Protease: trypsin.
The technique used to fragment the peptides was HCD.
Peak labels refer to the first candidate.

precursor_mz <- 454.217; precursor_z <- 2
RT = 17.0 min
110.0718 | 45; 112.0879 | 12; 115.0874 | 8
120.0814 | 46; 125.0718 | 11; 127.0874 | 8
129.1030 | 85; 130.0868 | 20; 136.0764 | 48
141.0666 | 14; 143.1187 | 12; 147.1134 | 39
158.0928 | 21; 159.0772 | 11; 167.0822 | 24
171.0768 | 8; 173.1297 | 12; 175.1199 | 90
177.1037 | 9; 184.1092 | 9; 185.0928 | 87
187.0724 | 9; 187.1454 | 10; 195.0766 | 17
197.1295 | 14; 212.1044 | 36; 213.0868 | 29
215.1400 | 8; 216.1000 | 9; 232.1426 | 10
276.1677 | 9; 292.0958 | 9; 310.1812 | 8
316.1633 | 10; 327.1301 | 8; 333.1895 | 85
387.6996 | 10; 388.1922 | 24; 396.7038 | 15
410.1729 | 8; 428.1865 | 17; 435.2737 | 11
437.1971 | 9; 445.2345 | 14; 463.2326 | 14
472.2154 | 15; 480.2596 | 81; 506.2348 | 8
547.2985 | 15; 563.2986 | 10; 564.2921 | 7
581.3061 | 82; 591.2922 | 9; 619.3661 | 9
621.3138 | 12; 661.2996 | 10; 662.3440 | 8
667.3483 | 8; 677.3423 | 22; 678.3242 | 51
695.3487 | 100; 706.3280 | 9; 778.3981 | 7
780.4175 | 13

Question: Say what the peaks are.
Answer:
y1 175.12
y2 276.17
y3 333.19
y4 480.26
y5 581.31
y6 695.35
y7 2+ 396.70
b2 213.09
b3 327.13
y1-NH3 158.09
y3-NH3 316.16
y4-NH3 463.23
y5-H2O 563.30
y6-H2O 677.34
y6-NH3 678.32
y7-H2O 2+ 387.70
y7-NH3 2+ 388.19
b2-H2O 195.08
b4-H2O 410.17
a2 185.09
internal GT-H2O 141.07
internal GT 159.08
internal PN-CO 184.11
internal PN 212.10
internal NT 216.10
Imm-R-NH3 112.09
Imm-F 120.08

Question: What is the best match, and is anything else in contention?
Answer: DPNTFGTR
Match probability: 0.99